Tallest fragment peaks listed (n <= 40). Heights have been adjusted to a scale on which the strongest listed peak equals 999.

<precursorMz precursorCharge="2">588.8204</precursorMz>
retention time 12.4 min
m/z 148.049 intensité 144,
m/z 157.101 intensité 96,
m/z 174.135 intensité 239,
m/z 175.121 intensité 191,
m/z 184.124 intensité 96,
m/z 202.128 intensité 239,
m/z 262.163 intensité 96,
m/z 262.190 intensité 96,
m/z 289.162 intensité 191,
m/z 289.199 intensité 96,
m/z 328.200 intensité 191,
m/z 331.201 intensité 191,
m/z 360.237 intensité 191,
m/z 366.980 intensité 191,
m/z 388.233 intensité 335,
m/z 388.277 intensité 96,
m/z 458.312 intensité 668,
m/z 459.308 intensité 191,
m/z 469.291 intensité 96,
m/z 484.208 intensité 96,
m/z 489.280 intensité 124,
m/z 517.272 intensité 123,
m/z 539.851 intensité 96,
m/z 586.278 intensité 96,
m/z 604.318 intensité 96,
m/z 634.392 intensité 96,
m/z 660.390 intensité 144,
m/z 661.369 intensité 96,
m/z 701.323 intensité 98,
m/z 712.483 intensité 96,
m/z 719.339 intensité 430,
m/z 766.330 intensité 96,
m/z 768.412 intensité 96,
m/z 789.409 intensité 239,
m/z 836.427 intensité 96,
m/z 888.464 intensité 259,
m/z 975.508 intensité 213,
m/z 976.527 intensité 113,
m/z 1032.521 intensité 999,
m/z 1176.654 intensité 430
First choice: [iTRAQ4plex]-GSVESDLGLR, probability 99%
Modified residues: an iTRAQ 4-plex tag on the N-terminus | Elemental formula: C46[13C]3H85N14[15N]O18 | Precursor mass error: -0.5 ppm | Share of listed intensity explained: 56% | Bonds covered: 7 of 9 | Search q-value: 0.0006 | Order not fixed by the main ion series: L7-L9
What each peak is: 458.312 y4, 719.339 b6, 388.233 b3, 888.464 y8, 174.135 a1, 202.128 b1, 789.409 y7, 975.508 y9, 175.121 y1, 289.162 b2, 328.200 y3-NH3, 360.237 a3, 459.308 y4 iso1, 660.390 y6, 489.280 a4, 517.272 b4, 976.527 y9 iso1, 701.323 b6-H2O, 586.278 b5-H2O, 604.318 b5

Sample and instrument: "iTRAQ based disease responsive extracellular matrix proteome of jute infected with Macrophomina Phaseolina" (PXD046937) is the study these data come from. The sample was prepared from Corchorus olitorius. Sample conditions: run type: fraction series; material: seedling extracellular matrix; extract: CaCl2-extracted cell wall proteins; itraq mix: uninfected control (114), Macrophomina phaseolina infected 24 h (115), 48 h (116), 96 h (117); fraction: SCX fraction 5. Digestion of the proteins employed trypsin. MS instrument: TripleTOF 6600.